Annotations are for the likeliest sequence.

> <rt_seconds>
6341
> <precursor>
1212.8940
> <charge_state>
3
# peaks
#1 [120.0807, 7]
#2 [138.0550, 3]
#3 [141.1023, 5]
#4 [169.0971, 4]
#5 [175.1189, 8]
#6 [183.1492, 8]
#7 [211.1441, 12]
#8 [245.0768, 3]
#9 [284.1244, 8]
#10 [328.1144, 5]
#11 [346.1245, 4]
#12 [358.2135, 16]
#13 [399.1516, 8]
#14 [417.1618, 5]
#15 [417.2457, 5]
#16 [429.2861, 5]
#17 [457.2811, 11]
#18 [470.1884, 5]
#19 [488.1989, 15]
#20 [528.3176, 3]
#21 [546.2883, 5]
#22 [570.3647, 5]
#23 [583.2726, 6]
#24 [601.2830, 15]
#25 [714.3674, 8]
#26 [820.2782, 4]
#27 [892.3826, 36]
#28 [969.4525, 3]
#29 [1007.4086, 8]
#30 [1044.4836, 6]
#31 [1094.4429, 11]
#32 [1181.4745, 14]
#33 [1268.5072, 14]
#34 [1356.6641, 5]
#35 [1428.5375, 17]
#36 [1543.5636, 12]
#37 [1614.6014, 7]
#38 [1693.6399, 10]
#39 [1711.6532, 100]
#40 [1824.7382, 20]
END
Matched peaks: 1711.6532 [y15], 892.3826 [y7], 1824.7382 [y16], 1428.5375 [y12], 358.2135 [int PLF], 488.1989 [b5], 601.2830 [b6], 1268.5072 [y11], 1181.4745 [y10], 1543.5636 [y13], 211.1441 [int PL], 457.2811 [int PLFV], 1094.4429 [y9], 1693.6399 [y15-H2O], 284.1244 [int PAD], 183.1492 [int PL-CO], 1007.4086 [y8], 399.1516 [b4-H2O], 175.1189 [y1], 714.3674 [b7], 1614.6014 [y14], 120.0807 [imm. F], 1044.4836 [b11], 583.2726 [b6-H2O], 417.2457 [y3], 546.2883 [y4], 570.3647 [int PLFVL], 417.1618 [b4], 1356.6641 [b15], 470.1884 [b5-H2O], 141.1023 [int AP-CO], 328.1144 [b3-H2O], 346.1245 [b3], 169.0971 [int AP], 245.0768 [b2], 969.4525 [b10-H2O]
Best match: DETAALLDSAGLGAAPLFVLPADC[Carbamidomethyl]SSSDGC[Carbamidomethyl]EELER
How sure: high, 99%
Elemental formula: C152H242N40O59S2 | Precursor error: -0.2 ppm | Intensity explained: 97% | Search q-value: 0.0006

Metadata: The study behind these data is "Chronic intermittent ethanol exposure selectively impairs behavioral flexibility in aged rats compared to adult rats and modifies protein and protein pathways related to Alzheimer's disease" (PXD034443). Species: Rattus norvegicus. Sample conditions: material: hippocampus; time: young adult (8 weeks old at start); tmt mix: ethanol gavage and water gavage rats; fraction: 14. Enzymatic digestion was performed using trypsin. MS instrument: Q Exactive HF.